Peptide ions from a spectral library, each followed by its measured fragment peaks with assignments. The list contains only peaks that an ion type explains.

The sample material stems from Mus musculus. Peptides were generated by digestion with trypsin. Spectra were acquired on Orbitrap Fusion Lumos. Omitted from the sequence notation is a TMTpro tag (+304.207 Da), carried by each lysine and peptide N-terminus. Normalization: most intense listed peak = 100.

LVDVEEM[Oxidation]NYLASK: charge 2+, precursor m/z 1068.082
> 136.08 / 5 "Imm-Y"
> 305.21 / 42 "cleaved tag"
> 390.30 / 34 "a1"
> 418.30 / 85 "b1"
> 451.32 / 55 "y1"
> 489.37 / 10 "a2"
> 517.37 / 42 "b2"
> 538.35 / 68 "y2"
> 609.39 / 57 "y3"
> 632.39 / 100 "b3"
> 703.47 / 4 "a4"
> 722.47 / 30 "y4"
> 731.46 / 36 "b4"
> 832.51 / 5 "a5"
> 860.50 / 38 "b5"
> 885.54 / 15 "y5"
> 961.55 / 5 "a6"
> 989.55 / 33 "b6"
> 999.58 / 12 "y6"
> 1036.08 / 6 "precursor-64^2"
> 1072.59 / 11 "b7-64"
> 1082.62 / 10 "y7-64"
> 1186.63 / 16 "b8-64"
> 1211.66 / 11 "y8-64"
> 1250.62 / 7 "b8"
> 1340.70 / 6 "y9-64"
> 1349.68 / 15 "b9-64"
> 1386.68 / 5 "y9-18"
> 1404.70 / 5 "y9"
> 1413.69 / 7 "b9"
> 1439.76 / 7 "y10-64"
> 1462.77 / 5 "b10-64"
> 1533.81 / 4 "b11-64"
P(correct): 0.99

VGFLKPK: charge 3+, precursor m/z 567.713
> 120.08 / 6 "Imm-F"
> 305.21 / 50 "cleaved tag"
> 376.29 / 14 "a1"
> 404.28 / 35 "b1"
> 451.32 / 32 "y1"
> 461.30 / 15 "b2"
> 530.36 / 4 "y2-18"
> 548.37 / 100 "y2"
> 580.38 / 8 "a3"
> 608.37 / 16 "b3"
> 620.91 / 4 "y5^2"
> 721.46 / 16 "b4"
> 750.48 / 12 "internal-GFLK"
> 980.67 / 6 "y3"
> 1125.76 / 3 "a5"
> 1153.75 / 20 "b5"
> 1297.85 / 10 "y6"
P(correct): 0.99

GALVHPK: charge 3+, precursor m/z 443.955
> 110.07 / 80 "Imm-H"
> 111.07 / 4 "Imm-H iso1"
> 209.14 / 2 "internal-VH-28"
> 235.12 / 3 "internal-HP"
> 237.13 / 2 "internal-VH"
> 305.21 / 14 "cleaved tag"
> 343.22 / 3 "y3^2"
> 350.22 / 1 "internal-LVH"
> 433.27 / 79 "b2"
> 451.32 / 42 "y1"
> 518.36 / 15 "a3"
> 546.36 / 78 "b3"
> 548.37 / 100 "y2"
> 617.43 / 11 "a4"
> 645.42 / 59 "b4"
> 667.42 / 2 "y3-18"
> 685.43 / 5 "y3"
> 754.49 / 4 "a5"
> 782.48 / 5 "b5"
P(correct): 0.95

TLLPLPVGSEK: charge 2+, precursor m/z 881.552
> 157.10 / 3 "internal-VG"
> 169.13 / 4 "internal-PV-28"
> 183.15 / 5 "internal-LP-28"
> 197.13 / 3 "internal-PV"
> 211.14 / 7 "internal-LP"
> 254.15 / 2 "internal-PVG"
> 305.21 / 25 "cleaved tag"
> 378.27 / 4 "a1"
> 406.26 / 54 "b1"
> 451.32 / 46 "y1"
> 460.77 / 7 "y6^2"
> 491.35 / 12 "a2"
> 501.33 / 14 "b2-18"
> 519.35 / 79 "b2"
> 562.35 / 5 "y2-18"
> 604.43 / 19 "a3"
> 614.42 / 4 "b3-18"
> 632.43 / 100 "b3"
> 667.39 / 10 "y3"
> 724.42 / 38 "y4"
> 729.48 / 7 "b4"
> 814.57 / 6 "a5"
> 823.49 / 4 "y5"
> 842.57 / 29 "b5"
> 873.03 / 3 "precursor-17^2"
> 902.53 / 6 "y6-18"
> 920.54 / 91 "y6"
> 1033.62 / 6 "y7"
> 1038.69 / 6 "b7"
> 1112.66 / 3 "y8-18"
> 1130.67 / 60 "y8"
> 1243.76 / 7 "y9"
> 1311.77 / 3 "b10"
P(correct): 0.99

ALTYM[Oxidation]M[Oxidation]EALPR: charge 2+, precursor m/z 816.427
> 112.09 / 9 "Imm-R-17"
> 136.08 / 18 "Imm-Y"
> 175.12 / 68 "y1"
> 255.14 / 44 "y2-17"
> 272.17 / 49 "y2"
> 305.21 / 66 "cleaved tag"
> 348.26 / 35 "a1"
> 376.25 / 89 "b1"
> 385.26 / 9 "y3"
> 456.29 / 100 "y4"
> 489.33 / 44 "b2"
> 562.39 / 13 "a3"
> 585.33 / 19 "y5"
> 590.38 / 26 "b3"
> 836.49 / 16 "b5-64"
P(correct): 0.99